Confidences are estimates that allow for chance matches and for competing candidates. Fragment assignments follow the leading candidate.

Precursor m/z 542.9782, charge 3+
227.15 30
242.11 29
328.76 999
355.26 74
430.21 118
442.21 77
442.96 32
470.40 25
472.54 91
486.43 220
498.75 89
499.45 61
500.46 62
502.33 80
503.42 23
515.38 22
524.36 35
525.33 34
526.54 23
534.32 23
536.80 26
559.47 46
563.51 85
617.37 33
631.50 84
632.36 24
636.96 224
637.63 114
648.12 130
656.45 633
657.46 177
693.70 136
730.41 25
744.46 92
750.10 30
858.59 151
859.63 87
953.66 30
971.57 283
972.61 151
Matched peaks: y5 = 559.47, y6 = 656.45, y6++ = 328.76, y9++ = 442.21, y10++ = 498.75, y11++ = 563.51, y12++ = 636.96, y13++ = 693.70, y14++ = 750.10, b3 = 242.11, b4 = 355.26, b5 = 502.33, b6 = 631.50, b7 = 744.46, b9 = 858.59, b10 = 971.57, b10++ = 486.43, b10-H2O = 953.66, y4 or b9++ = 430.21, b5 isotope = 503.42, b6 isotope = 632.36, y6 isotope = 657.46, b9 isotope = 859.63, b10 isotope = 972.61
Best hit: GAILFELGGIPEALAR
Estimated confidence: secure
Monoisotopic mass: 1625.9141 Da
Error: -0.8 ppm
Intensity explained: 84%
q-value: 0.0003
Observed mass: 1625.913 Da
Stretches of unproven order: G1-A2, E12-R16

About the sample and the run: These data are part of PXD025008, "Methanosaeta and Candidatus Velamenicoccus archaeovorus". Experimental condition: run type: fraction series; organism: Methanosaeta and Candidatus Velamenicoccus archaeovorus (enrichment culture); material: cells; medium: methanogenic medium with limonene as carbon source; fraction: gel slice 10. Protease for the digest: trypsin. Note that the data were acquired on LTQ Orbitrap Velos with CID fragmentation. Fragment m/z values are accurate only to about 0.5.